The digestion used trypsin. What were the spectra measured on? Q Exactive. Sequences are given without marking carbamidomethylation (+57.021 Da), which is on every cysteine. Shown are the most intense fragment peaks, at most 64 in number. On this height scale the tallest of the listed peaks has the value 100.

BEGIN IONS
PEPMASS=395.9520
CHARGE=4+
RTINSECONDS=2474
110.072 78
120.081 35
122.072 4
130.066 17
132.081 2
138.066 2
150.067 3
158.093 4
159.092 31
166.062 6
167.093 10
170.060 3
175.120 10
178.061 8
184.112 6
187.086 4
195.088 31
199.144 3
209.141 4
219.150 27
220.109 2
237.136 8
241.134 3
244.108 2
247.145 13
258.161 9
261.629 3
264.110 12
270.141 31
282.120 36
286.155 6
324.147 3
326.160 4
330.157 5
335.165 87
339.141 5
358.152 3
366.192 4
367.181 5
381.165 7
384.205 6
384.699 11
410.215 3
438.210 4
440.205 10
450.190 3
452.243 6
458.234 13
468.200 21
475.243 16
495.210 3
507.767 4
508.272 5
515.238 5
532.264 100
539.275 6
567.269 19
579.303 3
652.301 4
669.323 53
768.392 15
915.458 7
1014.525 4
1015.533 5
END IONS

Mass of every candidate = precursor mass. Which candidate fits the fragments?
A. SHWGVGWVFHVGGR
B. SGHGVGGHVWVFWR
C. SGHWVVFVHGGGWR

SGHWVVFVHGGGWR, labeled C.

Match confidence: 99%
Peak assignments:
110.072,immonium H
120.081,immonium F
158.093,y1-NH3
159.092,immonium W
167.093,int. GH-CO
175.120,y1
195.088,int. GH
199.144,int. VV
209.141,int. VH-CO
219.150,int. VF-CO
237.136,int. VH
244.108,int. GW
247.145,int. VF
258.161,int. WV-CO
264.110,b3-H2O
282.120,b3
286.155,int. WV
324.147,int. HW
335.165,y6^2+
358.152,int. GGGW
381.165,int. GHW
384.205,int. FVH
384.699,y7^2+
440.205,a4
450.190,b4-H2O
458.234,y8^2+
468.200,b4
475.243,y4
507.767,y9^2+
508.272,y9^2+ isotope
515.238,y5-NH3
532.264,y5
539.275,a5
567.269,b5
652.301,y6-NH3
669.323,y6
768.392,y7
915.458,y8
1014.525,y9